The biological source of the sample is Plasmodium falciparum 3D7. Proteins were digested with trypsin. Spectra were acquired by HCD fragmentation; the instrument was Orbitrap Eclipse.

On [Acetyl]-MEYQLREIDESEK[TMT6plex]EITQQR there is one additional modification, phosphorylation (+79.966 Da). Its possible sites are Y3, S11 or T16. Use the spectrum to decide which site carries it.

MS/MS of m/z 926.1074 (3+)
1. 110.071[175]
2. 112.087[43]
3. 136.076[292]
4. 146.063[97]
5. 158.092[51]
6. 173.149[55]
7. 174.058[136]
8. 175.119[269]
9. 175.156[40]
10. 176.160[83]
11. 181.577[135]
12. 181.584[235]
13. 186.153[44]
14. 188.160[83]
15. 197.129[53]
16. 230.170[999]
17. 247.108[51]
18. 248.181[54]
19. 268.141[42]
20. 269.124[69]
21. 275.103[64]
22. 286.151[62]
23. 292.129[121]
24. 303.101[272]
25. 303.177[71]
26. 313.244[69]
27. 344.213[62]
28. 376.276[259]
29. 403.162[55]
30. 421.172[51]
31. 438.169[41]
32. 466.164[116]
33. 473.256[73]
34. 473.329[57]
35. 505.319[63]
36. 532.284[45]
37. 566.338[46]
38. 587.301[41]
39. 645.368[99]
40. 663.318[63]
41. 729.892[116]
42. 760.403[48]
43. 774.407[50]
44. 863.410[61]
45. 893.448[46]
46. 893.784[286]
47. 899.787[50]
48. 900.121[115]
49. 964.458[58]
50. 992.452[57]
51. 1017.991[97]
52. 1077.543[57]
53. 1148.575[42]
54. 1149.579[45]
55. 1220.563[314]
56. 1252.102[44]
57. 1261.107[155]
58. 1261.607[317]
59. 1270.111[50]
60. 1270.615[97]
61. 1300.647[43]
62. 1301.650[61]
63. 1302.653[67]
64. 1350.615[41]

Site = S11; peptide = [Acetyl]-MEYQLREIDES[Phospho]EK[TMT6plex]EITQQR. The observation of y7 2+ at 566.338, y5 at 645.368 and y6 at 774.407 is consistent with S11 and inconsistent with T16. Fits S11, not Y3: b3 at 466.164, b6 at 863.410 and b9 at 1220.563.

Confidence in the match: 0.99
Interpreted peaks: 230.17 is whole tag, 1220.56 is b9, 136.08 is imm Y, 303.10 is b2, 175.12 is y1, 174.06 is b1, 466.16 is b3, 729.89 is y10-H3PO4 2+, 645.37 is y5, 146.06 is a1, 303.18 is y2, 275.10 is a2, 286.15 is y2-NH3, 863.41 is b6, 964.46 is a7, 992.45 is b7, 403.16 is internal EYQ-H2O, 421.17 is internal EYQ, 158.09 is y1-NH3, 774.41 is y6, 893.45 is parent-H3PO4 3+, 566.34 is y7 2+, 532.28 is y4, 112.09 is imm R-NH3, 438.17 is a3